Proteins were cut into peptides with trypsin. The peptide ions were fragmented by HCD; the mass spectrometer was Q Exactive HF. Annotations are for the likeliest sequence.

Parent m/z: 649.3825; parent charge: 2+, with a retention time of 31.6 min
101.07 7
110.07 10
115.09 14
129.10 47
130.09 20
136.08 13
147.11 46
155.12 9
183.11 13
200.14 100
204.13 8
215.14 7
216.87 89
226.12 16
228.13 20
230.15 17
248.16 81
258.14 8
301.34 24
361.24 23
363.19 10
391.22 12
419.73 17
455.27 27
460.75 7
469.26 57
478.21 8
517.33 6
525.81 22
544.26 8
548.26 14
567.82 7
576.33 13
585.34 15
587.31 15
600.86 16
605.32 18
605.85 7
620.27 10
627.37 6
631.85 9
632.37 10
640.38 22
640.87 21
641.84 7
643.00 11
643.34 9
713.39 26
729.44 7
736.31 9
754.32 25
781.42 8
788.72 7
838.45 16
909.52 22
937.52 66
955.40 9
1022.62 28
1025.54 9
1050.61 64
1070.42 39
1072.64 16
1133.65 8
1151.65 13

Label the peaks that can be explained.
[(101.07, "Q immonium"), (129.10, "y_1-H2O"), (130.09, "y_1-NH3"), (147.11, "y_1"), (215.14, "int TI"), (226.12, "b_2"), (230.15, "y_2-H2O"), (248.16, "y_2"), (361.24, "y_3"), (391.22, "b_7++"), (419.73, "b_8++"), (460.75, "b_9-NH3++"), (469.26, "b_9++"), (517.33, "y_5"), (525.81, "b_10++"), (567.82, "b_11-NH3++"), (576.33, "b_11++"), (600.86, "y_11++"), (640.38, "precursor-H2O++"), (640.87, "precursor-NH3++"), (838.45, "b_8"), (909.52, "a_9"), (937.52, "b_9"), (1050.61, "b_10"), (1072.64, "y_10"), (1133.65, "b_11-H2O"), (1151.65, "b_11")]

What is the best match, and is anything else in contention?
PQGQRTIGVITK (confidence 0.99)

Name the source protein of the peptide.
Dynamin-1 (Dnm1, P39053), residues 195 to 206.

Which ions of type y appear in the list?
y1, y2, y3, y5, y10 and y11.